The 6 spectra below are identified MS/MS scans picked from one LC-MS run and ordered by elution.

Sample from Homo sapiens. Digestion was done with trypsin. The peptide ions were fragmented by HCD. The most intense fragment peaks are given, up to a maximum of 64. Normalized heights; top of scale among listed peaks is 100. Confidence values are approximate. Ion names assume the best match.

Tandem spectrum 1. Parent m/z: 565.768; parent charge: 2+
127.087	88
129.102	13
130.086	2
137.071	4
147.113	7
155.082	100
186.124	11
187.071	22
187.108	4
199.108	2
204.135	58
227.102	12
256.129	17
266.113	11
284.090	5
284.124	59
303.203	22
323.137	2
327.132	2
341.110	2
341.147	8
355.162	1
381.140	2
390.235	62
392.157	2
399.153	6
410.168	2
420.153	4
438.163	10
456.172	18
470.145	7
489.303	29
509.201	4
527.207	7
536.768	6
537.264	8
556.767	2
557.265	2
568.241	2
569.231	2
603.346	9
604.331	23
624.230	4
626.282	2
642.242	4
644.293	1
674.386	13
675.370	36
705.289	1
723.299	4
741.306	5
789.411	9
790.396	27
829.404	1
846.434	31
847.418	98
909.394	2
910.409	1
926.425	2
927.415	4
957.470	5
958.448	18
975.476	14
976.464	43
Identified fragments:
m/z 147.113: y1
m/z 204.135: y2
m/z 303.203: y3
m/z 390.235: y4
m/z 489.303: y5
m/z 604.331: y6
m/z 675.370: y7
m/z 790.396: y8
m/z 847.418: y9
m/z 976.464: y10
m/z 537.264: y11++
m/z 155.082: b2
m/z 284.124: b3
m/z 341.147: b4
m/z 456.172: b5
m/z 527.207: b6
m/z 642.242: b7
m/z 741.306: b8
m/z 927.415: b10
m/z 129.102: y1-H2O
m/z 130.086: y1-NH3
m/z 186.124: y2-H2O
m/z 187.108: y2-NH3
m/z 829.404: y9-H2O
m/z 958.448: y10-H2O
m/z 137.071: b2-H2O
m/z 266.113: b3-H2O
m/z 323.137: b4-H2O
m/z 438.163: b5-H2O
m/z 509.201: b6-H2O
m/z 624.230: b7-H2O
m/z 723.299: b8-H2O
m/z 909.394: b10-H2O
m/z 127.087: a2
m/z 256.129: a3
m/z 556.767: precursor-H2O++
m/z 187.071: int(EG)
m/z 199.108: int(PE-CO)
m/z 227.102: int(PE)
m/z 399.153: int(PEGD)
m/z 557.265: precursor-H2O++ M+1
Suggested sequence: GPEGDAN(deam)VSVGK (confidence 99%)
PTMs: deamidation on N7
Intensity explained: 87%
From protein: Sodium- and chloride-dependent glycine transporter 2 (SLC6A5, Q9Y345)
Residues: 127-138
Stretches of unproven order: none

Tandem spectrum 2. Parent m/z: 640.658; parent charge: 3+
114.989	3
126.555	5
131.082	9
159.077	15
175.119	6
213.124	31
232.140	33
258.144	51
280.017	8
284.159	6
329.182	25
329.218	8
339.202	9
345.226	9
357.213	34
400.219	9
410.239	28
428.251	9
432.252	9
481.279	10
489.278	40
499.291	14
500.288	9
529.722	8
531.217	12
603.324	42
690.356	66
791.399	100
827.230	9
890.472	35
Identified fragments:
m/z 175.119: y1
m/z 232.140: y2
m/z 345.226: y3
m/z 432.252: y4
m/z 489.278: y5
m/z 603.324: y6
m/z 690.356: y7
m/z 791.399: y8
m/z 890.472: y9
m/z 159.077: b2
m/z 258.144: b3
m/z 357.213: b4
m/z 428.251: b5
m/z 499.291: b6
m/z 339.202: b4-H2O
m/z 410.239: b5-H2O
m/z 481.279: b6-H2O
m/z 131.082: a2
m/z 329.218: a4
m/z 329.182: int(QVT)
Suggested sequence: SAVVAAGGGSSGQVTSNGSIGR isolated at M+1 (confidence 90%)
PTMs: none
Intensity explained: 85%
From protein: Putative lipid scramblase CLPTM1 (CLPTM1, O96005)
Residues: 12-33
Stretches of unproven order: S1-A2, G7-Q13

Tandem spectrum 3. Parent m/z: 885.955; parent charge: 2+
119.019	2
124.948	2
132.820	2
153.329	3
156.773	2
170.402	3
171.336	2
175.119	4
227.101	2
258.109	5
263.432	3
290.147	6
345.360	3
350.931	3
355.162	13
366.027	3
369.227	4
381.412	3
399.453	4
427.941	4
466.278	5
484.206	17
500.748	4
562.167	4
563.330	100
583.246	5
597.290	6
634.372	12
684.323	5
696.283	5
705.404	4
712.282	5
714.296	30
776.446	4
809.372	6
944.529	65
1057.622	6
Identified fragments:
m/z 175.119: y1
m/z 369.227: y3
m/z 466.278: y4
m/z 563.330: y5
m/z 634.372: y6
m/z 705.404: y7
m/z 776.446: y8
m/z 944.529: y10
m/z 1057.622: y11
m/z 714.296: b6
m/z 696.283: b6-H2O
m/z 809.372: b7-H2O
m/z 258.109: int(EQ)
m/z 355.162: int(PEQ)
m/z 484.206: int(PEQE)
m/z 597.290: int(PEQEL)
Suggested sequence: (ac)-TSPEQELPAAAAPPPPR (confidence 99%)
PTMs: acetylation on the N-terminus
Intensity explained: 80%
From protein: Sodium- and chloride-dependent glycine transporter 2 (SLC6A5, Q9Y345)
Residues: 34-50
Stretches of unproven order: T1-E6, P8-A9

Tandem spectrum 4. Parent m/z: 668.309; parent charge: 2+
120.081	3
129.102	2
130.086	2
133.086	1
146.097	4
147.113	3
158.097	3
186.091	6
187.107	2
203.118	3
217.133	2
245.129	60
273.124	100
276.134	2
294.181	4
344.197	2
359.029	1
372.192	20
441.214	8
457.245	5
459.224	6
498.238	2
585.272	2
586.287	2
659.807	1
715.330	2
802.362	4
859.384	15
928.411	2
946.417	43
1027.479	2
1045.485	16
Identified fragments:
m/z 147.113: y1
m/z 294.181: y2
m/z 457.245: y3
m/z 586.287: y4
m/z 715.330: y5
m/z 802.362: y6
m/z 859.384: y7
m/z 946.417: y8
m/z 1045.485: y9
m/z 129.102: y1-H2O
m/z 130.086: y1-NH3
m/z 928.411: y8-H2O
m/z 1027.479: y9-H2O
m/z 273.124: b2-H2O
m/z 372.192: b3-H2O
m/z 459.224: b4-H2O
m/z 187.107: int(VS)
m/z 120.081: imm F
Suggested sequence: (ac)-TFVSGSEEYFK (confidence 99%)
PTMs: acetylation on the N-terminus
Intensity explained: 70%
From protein: Sodium- and chloride-dependent glycine transporter 2 (SLC6A5, Q9Y345)
Residues: 366-376
Stretches of unproven order: T1-F2

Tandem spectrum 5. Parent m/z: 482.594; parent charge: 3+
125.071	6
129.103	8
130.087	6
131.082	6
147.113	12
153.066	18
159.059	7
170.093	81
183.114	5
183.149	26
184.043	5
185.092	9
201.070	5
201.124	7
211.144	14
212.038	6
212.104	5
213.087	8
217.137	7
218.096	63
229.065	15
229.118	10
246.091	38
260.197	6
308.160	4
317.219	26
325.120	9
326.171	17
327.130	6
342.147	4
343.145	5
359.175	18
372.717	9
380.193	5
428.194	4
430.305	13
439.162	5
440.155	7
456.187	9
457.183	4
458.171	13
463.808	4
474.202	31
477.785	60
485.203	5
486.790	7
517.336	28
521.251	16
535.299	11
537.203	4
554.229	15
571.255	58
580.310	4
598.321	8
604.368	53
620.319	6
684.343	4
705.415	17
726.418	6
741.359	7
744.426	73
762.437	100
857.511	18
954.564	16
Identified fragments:
m/z 147.113: y1
m/z 260.197: y2
m/z 317.219: y3
m/z 430.305: y4
m/z 517.336: y5
m/z 604.368: y6
m/z 705.415: y7
m/z 762.437: y8
m/z 486.790: y10++
m/z 246.091: b2
m/z 359.175: b3
m/z 474.202: b4
m/z 571.255: b5
m/z 684.343: b6
m/z 741.359: b7
m/z 129.103: y1-H2O
m/z 130.087: y1-NH3
m/z 744.426: y8-H2O
m/z 372.717: y8-H2O++
m/z 857.511: y9-H2O
m/z 954.564: y10-H2O
m/z 477.785: y10-H2O++
m/z 535.299: y11-H2O++
m/z 229.065: b2-NH3
m/z 342.147: b3-NH3
m/z 456.187: b4-H2O
m/z 554.229: b5-NH3
m/z 218.096: a2
m/z 183.114: int(SL-H2O)
m/z 183.149: int(PL-CO)
m/z 185.092: int(DP-CO)
m/z 201.124: int(SL)
m/z 211.144: int(PL)
m/z 213.087: int(DP)
m/z 229.118: int(ID)
m/z 326.171: int(IDP)
Suggested sequence: NMIDPLGTSSLGLK (confidence 99%)
PTMs: none
Intensity explained: 76%
From protein: Sodium- and chloride-dependent glycine transporter 2 (SLC6A5, Q9Y345)
Residues: 772-785
Stretches of unproven order: N1-M2

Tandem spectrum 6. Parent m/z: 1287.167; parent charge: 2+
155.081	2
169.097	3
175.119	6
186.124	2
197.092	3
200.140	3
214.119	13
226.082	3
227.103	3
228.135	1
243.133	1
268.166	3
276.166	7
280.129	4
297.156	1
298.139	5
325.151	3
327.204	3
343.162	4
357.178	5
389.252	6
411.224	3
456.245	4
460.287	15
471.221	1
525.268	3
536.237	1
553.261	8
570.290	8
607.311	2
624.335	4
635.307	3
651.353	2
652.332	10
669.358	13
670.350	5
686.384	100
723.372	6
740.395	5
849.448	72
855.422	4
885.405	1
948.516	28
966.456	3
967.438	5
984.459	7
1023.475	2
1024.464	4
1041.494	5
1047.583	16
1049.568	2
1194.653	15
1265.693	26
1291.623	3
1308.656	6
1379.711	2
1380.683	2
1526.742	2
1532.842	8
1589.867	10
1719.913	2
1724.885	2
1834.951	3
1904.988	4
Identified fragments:
m/z 175.119: y1
m/z 276.166: y2
m/z 389.252: y3
m/z 460.287: y4
m/z 686.384: y6
m/z 849.448: y7
m/z 948.516: y8
m/z 1047.583: y9
m/z 1194.653: y10
m/z 1265.693: y11
m/z 1532.842: y14
m/z 1589.867: y15
m/z 1904.988: y18
m/z 214.119: b2
m/z 327.204: b3
m/z 456.245: b4
m/z 570.290: b5
m/z 669.358: b6
m/z 740.395: b7
m/z 855.422: b8
m/z 984.459: b9
m/z 1041.494: b10
m/z 1308.656: b13
m/z 1526.742: b15
m/z 1724.885: b17
m/z 197.092: b2-NH3
m/z 553.261: b5-NH3
m/z 651.353: b6-H2O
m/z 652.332: b6-NH3
m/z 723.372: b7-NH3
m/z 966.456: b9-H2O
m/z 967.438: b9-NH3
m/z 1023.475: b10-H2O
m/z 1024.464: b10-NH3
m/z 1291.623: b13-NH3
m/z 186.124: a2
m/z 155.081: int(GP)
m/z 200.140: int(NI-CO)
m/z 227.103: int(PE)
m/z 228.135: int(NI)
m/z 243.133: int(IE)
m/z 268.166: int(PGI)
m/z 280.129: int(PEA-H2O)
m/z 298.139: int(PEA)
m/z 325.151: int(ENV-H2O)
m/z 343.162: int(ENV)
m/z 357.178: int(NIE)
m/z 411.224: int(PEAL)
m/z 471.221: int(NIEN)
Suggested sequence: VNIENVADQ(deam)GPGIAFVVYPEALTR (confidence 99%)
PTMs: deamidation on Q9
Intensity explained: 93%
From protein: Sodium- and chloride-dependent glycine transporter 2 (SLC6A5, Q9Y345)
Residues: 533-556
Stretches of unproven order: V1-N2, P11-I13, P19-E20